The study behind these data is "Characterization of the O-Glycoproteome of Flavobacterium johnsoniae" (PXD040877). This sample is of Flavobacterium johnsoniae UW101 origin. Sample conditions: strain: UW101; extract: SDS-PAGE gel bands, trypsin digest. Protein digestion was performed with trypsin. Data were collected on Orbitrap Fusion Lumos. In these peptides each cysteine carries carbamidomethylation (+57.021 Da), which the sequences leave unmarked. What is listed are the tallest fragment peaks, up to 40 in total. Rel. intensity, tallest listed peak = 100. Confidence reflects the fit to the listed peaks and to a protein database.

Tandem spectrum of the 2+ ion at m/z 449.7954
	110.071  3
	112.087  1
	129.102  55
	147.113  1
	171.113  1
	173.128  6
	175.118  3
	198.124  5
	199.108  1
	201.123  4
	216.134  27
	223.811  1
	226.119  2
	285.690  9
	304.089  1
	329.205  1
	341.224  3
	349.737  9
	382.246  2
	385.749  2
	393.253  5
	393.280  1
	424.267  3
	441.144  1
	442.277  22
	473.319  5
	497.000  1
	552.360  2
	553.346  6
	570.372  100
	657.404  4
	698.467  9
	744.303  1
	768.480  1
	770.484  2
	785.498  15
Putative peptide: ISKPGLRK
Match confidence: very high, 99%
Runners-up: none found
Backbone bonds with an ion: 5 of 7
Precursor neutral mass: 897.576 Da
Residues the ladder does not order: G5-R7
Explained peaks:
112.087 imm. R-17
129.102 y1-18
147.113 y1
171.113 GL internal
173.128 a2
198.124 SK-18 internal
201.123 b2
216.134 SK internal
285.690 y5^2+
341.224 y6-17^2+
349.737 y6^2+
393.253 y7^2+
424.267 PGLR internal
473.319 y4
553.346 y5-17
570.372 y5
698.467 y6
785.498 y7